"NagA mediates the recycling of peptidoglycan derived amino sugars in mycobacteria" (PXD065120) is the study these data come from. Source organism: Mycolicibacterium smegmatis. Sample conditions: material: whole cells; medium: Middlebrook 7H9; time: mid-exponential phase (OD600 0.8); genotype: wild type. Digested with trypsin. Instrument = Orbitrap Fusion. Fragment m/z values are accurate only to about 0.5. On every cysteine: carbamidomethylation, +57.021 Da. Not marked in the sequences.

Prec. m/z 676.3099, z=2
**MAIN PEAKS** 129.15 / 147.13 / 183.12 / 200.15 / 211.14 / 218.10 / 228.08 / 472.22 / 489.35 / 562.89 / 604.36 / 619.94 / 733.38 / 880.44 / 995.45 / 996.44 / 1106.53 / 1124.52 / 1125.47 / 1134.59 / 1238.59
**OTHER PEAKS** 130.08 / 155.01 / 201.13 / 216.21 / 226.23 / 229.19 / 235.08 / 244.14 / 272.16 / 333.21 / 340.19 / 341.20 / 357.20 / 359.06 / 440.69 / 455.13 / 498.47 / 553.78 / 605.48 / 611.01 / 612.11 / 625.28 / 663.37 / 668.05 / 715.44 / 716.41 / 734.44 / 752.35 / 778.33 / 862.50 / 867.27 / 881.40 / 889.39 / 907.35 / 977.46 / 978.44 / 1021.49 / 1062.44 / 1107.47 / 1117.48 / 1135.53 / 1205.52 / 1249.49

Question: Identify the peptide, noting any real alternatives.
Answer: LNEDFEDRDAK (almost certain, 99%)

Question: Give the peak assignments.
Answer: 147.13 is y1, 218.10 is y2, 333.21 is y3, 489.35 is y4, 604.36 is y5, 733.38 is y6, 880.44 is y7, 440.69 is y7++, 995.45 is y8, 498.47 is y8++, 1124.52 is y9, 562.89 is y9++, 1238.59 is y10, 619.94 is y10++, 228.08 is b2, 357.20 is b3, 472.22 is b4, 1134.59 is b9, 1205.52 is b10, 129.15 is y1-H2O, 977.46 is y8-H2O, 978.44 is y8-NH3, 211.14 is b2-NH3, 340.19 is b3-NH3, 455.13 is b4-NH3, 1117.48 is b9-NH3, 200.15 is a2 or y2-H2O, 1106.53 is y9-H2O or a9, 605.48 is y5 iso1, 734.44 is y6 iso1, 881.40 is y7 iso1, 996.44 is y8 iso1, 1125.47 is y9 iso1, 1135.53 is b9 iso1